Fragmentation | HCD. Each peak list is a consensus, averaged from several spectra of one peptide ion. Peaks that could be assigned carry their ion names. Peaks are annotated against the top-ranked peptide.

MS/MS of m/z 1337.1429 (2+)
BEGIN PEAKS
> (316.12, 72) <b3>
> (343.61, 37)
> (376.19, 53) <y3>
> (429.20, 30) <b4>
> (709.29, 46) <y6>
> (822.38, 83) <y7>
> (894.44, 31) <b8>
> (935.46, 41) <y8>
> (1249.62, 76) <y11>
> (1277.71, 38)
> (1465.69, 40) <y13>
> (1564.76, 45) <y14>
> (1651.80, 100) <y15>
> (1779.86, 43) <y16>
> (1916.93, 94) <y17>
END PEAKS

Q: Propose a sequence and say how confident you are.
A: DAEISQIHQSVTDTNVILSMDNSR (very high)

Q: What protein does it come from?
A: Keratin, type II cytoskeletal 2 epidermal (KRT2, P35908), residues 318 to 341.